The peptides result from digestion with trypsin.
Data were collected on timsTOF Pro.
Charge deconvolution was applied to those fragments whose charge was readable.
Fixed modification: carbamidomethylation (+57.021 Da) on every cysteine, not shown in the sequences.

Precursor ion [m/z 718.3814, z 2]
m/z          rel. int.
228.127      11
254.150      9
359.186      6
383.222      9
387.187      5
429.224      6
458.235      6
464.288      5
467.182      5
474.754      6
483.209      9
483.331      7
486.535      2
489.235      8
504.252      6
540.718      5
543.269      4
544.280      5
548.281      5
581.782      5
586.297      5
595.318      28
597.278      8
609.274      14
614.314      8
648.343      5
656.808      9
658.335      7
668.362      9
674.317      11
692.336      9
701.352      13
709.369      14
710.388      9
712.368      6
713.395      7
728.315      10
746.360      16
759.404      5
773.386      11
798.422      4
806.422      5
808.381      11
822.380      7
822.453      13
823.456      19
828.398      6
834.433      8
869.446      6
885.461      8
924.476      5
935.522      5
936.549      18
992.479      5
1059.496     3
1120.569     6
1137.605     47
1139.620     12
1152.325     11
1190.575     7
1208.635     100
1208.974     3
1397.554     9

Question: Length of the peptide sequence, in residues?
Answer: 13 amino acid residues.

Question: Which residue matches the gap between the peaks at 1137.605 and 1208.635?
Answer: Gap: 71.030 | Match: alanine (A) | Residue mass: 71.037

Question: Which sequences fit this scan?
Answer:
1) NIASDILNMVFAK | secure, 99%

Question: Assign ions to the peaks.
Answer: 464.288 y4+, 709.369 y6+, 822.453 y7+, 1137.605 y10+, 1208.635 y11+, 614.314 b6+, 692.336 y6-NH3+, 1120.569 y10-NH3+, 387.187 internal-IASD

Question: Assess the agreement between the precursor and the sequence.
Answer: Referenced to the computed m/z of 718.3843, the error is -4.1 ppm.

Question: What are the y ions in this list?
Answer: y4, y6, y7, y10 and y11.

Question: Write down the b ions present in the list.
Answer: b6.